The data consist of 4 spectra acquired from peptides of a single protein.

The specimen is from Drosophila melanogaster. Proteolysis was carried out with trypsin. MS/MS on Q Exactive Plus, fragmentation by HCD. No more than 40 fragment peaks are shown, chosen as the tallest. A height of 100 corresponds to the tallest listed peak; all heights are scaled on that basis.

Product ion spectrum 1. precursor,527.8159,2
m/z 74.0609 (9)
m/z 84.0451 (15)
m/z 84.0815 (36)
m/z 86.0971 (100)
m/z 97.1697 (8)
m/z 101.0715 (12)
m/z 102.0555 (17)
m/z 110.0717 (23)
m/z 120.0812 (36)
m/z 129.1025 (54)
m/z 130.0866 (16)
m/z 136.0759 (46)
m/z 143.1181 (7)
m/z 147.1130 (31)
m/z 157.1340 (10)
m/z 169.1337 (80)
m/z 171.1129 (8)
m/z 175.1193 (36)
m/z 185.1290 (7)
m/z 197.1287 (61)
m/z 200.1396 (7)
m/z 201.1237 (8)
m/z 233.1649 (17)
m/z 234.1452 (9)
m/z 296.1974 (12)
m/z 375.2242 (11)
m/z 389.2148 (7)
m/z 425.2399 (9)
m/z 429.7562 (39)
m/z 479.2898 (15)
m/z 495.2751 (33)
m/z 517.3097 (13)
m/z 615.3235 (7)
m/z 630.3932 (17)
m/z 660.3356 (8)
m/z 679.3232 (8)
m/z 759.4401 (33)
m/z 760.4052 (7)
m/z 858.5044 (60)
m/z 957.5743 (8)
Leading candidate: PVVELKVDR
Confidence: 0.99
Labelled peaks: 86.10 imm L/I, 169.13 a2, 197.13 b2, 858.50 y7, 429.76 y7++, 175.12 y1, 84.08 imm K-NH3, 759.44 y6, 630.39 y5, 102.06 imm E, 479.29 y8++, 84.05 imm E-H2O, 517.31 y4, 296.20 b3, 425.24 b4, 957.57 y8, 389.21 y3

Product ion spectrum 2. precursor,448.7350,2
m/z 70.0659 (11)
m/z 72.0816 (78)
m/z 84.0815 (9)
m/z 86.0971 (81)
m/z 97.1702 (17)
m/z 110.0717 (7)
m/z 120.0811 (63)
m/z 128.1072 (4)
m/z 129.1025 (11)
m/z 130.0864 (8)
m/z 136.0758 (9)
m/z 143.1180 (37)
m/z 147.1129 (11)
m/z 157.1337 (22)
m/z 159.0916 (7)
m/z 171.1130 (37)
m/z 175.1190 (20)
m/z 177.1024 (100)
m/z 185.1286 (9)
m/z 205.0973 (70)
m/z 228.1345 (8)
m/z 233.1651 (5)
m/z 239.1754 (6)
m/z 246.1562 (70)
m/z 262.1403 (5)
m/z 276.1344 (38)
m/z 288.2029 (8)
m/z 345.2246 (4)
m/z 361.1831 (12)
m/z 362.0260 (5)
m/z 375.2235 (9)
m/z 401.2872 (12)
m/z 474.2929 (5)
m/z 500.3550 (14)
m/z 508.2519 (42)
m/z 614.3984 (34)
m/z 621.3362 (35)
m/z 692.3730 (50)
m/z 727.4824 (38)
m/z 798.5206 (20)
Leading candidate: GFALFDAR
Confidence: 0.99
Labelled peaks: 177.10 a2, 86.10 imm L/I, 205.10 b2, 246.16 y2, 120.08 imm F, 692.37 y6, 508.25 y4, 276.13 b3, 621.34 y5, 157.13 internal-AL-CO, 175.12 y1, 361.18 y3, 185.13 internal-AL
Probable co-eluting peptide: VALNVLLR, charge 2, m/z 449.30; its peaks: 171.11 b2, 288.20 y2, 401.29 y3, 500.36 y4, 614.40 y5, 727.48 y6, 798.52 y7

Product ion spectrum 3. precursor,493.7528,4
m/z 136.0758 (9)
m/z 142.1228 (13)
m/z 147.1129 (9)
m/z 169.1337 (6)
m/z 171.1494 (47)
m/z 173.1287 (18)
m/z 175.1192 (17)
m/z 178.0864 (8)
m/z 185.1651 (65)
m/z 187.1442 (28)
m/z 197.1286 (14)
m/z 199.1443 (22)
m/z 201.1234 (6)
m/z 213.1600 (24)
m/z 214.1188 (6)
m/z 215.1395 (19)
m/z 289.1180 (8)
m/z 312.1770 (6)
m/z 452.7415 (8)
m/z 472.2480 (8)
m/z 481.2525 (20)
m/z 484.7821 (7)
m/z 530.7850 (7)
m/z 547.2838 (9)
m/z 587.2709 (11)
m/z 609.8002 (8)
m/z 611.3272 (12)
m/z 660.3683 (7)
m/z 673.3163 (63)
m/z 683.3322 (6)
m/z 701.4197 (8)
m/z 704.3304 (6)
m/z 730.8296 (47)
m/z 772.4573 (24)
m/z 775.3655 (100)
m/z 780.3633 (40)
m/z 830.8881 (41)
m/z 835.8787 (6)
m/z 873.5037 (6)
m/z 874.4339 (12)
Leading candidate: VVLTVDYRDQGDGELHR
Confidence: 0.99
Labelled peaks: 673.32 y11++, 171.15 a2, 730.83 y12++, 830.89 y14++, 780.36 y13++, 199.14 b2, 175.12 y1, 611.33 y5, 136.08 imm Y, 312.18 y2

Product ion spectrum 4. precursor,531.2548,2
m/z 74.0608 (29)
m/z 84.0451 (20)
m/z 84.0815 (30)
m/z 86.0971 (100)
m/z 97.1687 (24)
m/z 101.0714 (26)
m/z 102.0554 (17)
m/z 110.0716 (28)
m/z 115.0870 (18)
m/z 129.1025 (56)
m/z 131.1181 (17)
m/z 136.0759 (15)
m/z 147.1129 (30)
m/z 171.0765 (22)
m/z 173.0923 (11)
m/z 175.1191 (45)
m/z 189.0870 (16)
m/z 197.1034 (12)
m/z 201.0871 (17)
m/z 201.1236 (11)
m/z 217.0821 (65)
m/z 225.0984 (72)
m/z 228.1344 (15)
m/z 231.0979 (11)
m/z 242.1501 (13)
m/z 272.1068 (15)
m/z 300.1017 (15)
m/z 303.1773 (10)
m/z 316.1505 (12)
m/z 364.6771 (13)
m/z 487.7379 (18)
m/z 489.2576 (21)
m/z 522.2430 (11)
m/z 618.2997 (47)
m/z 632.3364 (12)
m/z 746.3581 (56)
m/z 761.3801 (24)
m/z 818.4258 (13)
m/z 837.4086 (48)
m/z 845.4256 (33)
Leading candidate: TDVQEWQR
Confidence: 0.99
Labelled peaks: 217.08 b2, 746.36 y5, 618.30 y4, 175.12 y1, 845.43 y6, 74.06 a1, 101.07 imm Q, 489.26 y3, 84.05 imm E-H2O, 102.06 imm E, 189.09 a2, 364.68 y5-H2O++, 316.15 b3, 303.18 y2

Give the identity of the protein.
NudC domain-containing protein 1 (HSP20, Q9VYT5).

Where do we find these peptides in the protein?
PVVELKVDR (2-10), VVLTVDYRDQGDGELHR (98-114), TDVQEWQR (150-157), GFALFDAR (171-178).

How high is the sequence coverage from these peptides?
Of the 580 residues in the protein, the peptides cover 42, or 7%.